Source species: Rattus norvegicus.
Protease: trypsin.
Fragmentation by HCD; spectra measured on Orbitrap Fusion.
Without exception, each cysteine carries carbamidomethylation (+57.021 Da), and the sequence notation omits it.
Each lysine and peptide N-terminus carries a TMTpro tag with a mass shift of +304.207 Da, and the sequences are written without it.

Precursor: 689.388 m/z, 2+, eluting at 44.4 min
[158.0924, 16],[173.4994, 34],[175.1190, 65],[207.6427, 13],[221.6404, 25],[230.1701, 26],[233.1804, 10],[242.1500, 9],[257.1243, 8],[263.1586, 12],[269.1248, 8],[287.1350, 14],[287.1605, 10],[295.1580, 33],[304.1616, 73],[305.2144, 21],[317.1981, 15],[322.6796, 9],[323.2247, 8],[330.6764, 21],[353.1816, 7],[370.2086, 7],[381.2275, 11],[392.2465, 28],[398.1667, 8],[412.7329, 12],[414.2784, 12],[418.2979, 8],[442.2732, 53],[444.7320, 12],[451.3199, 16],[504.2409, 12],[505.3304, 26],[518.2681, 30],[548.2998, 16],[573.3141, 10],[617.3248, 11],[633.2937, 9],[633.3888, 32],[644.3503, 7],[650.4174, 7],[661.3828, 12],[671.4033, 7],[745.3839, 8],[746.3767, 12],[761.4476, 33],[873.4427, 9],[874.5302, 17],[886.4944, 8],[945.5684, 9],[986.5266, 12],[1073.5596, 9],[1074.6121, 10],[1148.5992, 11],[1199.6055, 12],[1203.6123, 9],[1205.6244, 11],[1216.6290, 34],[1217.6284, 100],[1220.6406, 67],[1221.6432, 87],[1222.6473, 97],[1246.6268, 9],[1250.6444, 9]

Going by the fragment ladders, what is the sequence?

Given a precursor m/z of 689.388 and a charge of 2+, the neutral mass equals 1376.761 Da.

y ions: C-terminus first, starting mass water plus a proton (19.018):
y1 175.1190: +156.1012 = R
y2 304.1616: +129.0426 = E
y4 504.2409: +200.0793 = a gap consistent with A + E
y5 617.3248: +113.0839 = L/I
y6 745.3839: +128.0591 = Q
y7 873.4427: +128.0588 = Q
y8 986.5266: +113.0839 = L/I
Spacing between the final y ion and MH+: 391.24 = S with the terminal +304.21

The b series goes from the N-terminus, and its starting value is a proton (1.007):
b1 392.2465: +391.2392 = S with the terminal +304.21
b2 505.3304: +113.0839 = L/I
b3 633.3888: +128.0584 = Q
b4 761.4476: +128.0588 = Q
b5 874.5302: +113.0826 = L/I
b6 945.5684: +71.0382 = A
b7 1074.6121: +129.0437 = E
Final b -> MH+ less water: 285.15 = a gap consistent with E + R, or V + W

Peptide matched to the spectrum: SLQQLAEER, computed mass 1376.758 Da. These steps cannot tell L from I.

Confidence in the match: almost certain, 99%
Peak identities:
- 158.0924: y1-NH3
- 175.1190: y1
- 287.1350: y2-NH3
- 304.1616: y2
- 305.2144: intact tag
- 370.2086: int. LQQ
- 392.2465: b1
- 504.2409: y4
- 505.3304: b2
- 617.3248: y5
- 633.3888: b3
- 745.3839: y6
- 761.4476: b4
- 873.4427: y7
- 874.5302: b5
- 945.5684: b6
- 986.5266: y8
- 1074.6121: b7